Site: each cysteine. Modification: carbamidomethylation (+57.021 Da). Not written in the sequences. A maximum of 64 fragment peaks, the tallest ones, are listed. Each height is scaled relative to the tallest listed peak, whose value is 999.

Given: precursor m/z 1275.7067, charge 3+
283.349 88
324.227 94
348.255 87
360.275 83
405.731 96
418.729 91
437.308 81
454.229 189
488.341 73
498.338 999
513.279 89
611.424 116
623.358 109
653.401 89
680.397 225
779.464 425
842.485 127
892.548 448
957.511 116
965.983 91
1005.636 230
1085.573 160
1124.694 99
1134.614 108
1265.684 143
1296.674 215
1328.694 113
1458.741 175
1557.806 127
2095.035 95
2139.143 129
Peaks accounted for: internal PII 324.227; internal PIIL 437.308; b4 454.229; y4 498.338; y5 611.424; b6 680.397; b7 779.464; y7 842.485; b8 892.548; y8 957.511; b9 1005.636; y9 1085.573; y23 2+ 1296.674; y12 1458.741; y13 1557.806
Call: DQPIILVLLDIPPM[Oxidation]LPVLDGVVMELQDCALPLLR
Reliability: 90%
Other contenders: none close
Modifications: oxidation on M14 | Theoretical neutral mass: 3824.0905 Da | Error: +2.0 ppm | Share of listed intensity explained: 70% | Bond coverage: 13 of 33 | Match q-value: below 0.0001 | From protein: Malate dehydrogenase (LOC127355049, A0A8C4GJ15) | Position in protein: 33-66 | Taxon: Dicentrarchus labrax | Order taken from the database: D1-I4, D10-I11, P12-V21, M23-L25, C28-A29, P31-R34

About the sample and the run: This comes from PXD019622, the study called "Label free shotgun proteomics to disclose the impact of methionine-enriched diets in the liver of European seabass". The sample originates from Dicentrarchus labrax. Enzyme: trypsin. These spectra were measured on Q Exactive.